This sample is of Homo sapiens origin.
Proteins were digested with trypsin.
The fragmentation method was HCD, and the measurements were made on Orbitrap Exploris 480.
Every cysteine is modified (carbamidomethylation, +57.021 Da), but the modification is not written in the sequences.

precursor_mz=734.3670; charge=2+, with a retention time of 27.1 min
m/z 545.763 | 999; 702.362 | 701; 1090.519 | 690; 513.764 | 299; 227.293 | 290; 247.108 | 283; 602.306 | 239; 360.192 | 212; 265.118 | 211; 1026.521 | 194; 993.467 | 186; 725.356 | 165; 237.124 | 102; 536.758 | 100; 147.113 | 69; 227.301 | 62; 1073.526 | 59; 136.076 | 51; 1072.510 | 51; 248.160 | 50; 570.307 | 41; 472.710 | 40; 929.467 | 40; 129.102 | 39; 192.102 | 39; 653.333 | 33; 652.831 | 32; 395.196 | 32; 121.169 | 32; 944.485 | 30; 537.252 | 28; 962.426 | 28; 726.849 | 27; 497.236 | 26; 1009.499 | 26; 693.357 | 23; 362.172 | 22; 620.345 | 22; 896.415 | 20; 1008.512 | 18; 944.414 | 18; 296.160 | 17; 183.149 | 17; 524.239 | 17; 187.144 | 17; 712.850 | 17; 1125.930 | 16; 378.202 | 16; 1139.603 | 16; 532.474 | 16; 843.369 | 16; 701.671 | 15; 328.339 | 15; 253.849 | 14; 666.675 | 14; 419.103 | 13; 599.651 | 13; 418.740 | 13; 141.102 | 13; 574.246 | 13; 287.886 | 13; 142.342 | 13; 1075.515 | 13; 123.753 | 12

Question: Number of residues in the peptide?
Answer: 12 residues.

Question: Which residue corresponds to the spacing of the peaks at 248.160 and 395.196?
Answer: They sit 147.036 apart, and that matches methionine (M) with oxidation (residue mass 147.035).

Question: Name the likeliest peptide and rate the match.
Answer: YTLPPSREEM[+15.9949]TK
P(correct): 90%

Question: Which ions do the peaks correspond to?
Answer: y1 147.11; y2 248.16; y3 395.20; y4 524.24; y7 896.42; y8 993.47; y8^2 497.24; y9 1090.52; y9^2 545.76; y10^2 602.31; y11^2 652.83; b2 265.12; b3 378.20; b8 944.49; b9 1073.53; y1-18 129.10; y8-64 929.47; y9-64 1026.52; y9-18 1072.51; y9-64^2 513.76; y9-18^2 536.76; y9-17^2 537.25; y10-64 1139.60; y10-64^2 570.31; b2-18 247.11; b3-18 360.19; a2 237.12; precursor-64^2 702.36; precursor-18^2 725.36; Y immonium 136.08; y11^2 isotope 653.33